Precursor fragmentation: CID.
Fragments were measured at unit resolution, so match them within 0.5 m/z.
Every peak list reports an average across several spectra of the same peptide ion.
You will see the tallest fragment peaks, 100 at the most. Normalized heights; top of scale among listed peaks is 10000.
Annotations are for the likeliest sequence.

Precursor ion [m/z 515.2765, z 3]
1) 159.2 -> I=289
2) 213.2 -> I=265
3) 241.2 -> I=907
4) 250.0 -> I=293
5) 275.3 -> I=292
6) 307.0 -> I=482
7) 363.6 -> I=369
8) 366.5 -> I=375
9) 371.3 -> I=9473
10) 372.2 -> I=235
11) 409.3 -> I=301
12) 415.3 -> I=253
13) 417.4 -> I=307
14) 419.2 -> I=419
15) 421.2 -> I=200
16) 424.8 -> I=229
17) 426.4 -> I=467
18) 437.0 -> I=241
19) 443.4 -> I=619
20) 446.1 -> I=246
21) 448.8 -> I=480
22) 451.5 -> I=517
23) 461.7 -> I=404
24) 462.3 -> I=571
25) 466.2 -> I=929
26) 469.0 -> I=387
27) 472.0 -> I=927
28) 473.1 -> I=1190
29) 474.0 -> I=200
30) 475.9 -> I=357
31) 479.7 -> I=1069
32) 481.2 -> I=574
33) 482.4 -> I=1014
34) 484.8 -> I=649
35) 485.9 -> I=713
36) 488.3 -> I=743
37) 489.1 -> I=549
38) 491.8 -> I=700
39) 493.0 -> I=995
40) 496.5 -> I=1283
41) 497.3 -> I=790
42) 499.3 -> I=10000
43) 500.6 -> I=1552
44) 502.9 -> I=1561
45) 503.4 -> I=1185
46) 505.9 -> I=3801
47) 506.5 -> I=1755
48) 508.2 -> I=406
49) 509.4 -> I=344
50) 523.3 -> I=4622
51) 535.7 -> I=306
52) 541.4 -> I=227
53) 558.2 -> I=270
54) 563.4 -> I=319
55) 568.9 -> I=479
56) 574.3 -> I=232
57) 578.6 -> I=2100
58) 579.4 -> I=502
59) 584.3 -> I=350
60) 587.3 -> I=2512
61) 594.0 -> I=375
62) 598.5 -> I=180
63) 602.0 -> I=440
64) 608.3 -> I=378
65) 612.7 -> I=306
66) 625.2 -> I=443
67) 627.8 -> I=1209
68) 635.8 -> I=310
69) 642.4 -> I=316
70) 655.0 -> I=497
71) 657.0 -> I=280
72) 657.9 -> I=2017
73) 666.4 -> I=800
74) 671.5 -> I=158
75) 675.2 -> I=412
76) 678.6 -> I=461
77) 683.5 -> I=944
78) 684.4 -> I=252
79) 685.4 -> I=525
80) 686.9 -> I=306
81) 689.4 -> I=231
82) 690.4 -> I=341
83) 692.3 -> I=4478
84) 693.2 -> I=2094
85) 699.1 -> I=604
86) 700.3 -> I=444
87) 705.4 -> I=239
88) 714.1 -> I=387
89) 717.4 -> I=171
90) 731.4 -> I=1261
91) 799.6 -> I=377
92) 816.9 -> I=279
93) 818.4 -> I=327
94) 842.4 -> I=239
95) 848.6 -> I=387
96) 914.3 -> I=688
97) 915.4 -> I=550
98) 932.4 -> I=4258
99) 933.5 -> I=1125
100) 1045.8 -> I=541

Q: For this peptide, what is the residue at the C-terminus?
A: Arginine (R).

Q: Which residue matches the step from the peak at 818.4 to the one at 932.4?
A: The gap equals 114.0 and corresponds to asparagine (N), which has a residue mass of 114.0.

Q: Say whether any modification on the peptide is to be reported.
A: Yes, the peptide has oxidation on M4.

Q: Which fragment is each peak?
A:
mz,ion
371.3,y3+
499.3,y4+
472.0,y8++
666.4,y11++
213.2,b2+
731.4,b6+
818.4,b7+
932.4,b8+
523.3,b9++
587.3,b10++
584.3,b5-H2O+
372.2,y3+ 13C
933.5,b8+ 13C

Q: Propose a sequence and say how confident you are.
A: VILM[+15.9949]EESNIQPVR, almost certain

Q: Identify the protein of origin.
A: Serine/threonine-protein phosphatase ppe1 (ppe1, P36614), residues 31 to 43.

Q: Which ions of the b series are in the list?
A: b2, b6, b7, b8, b9 and b10.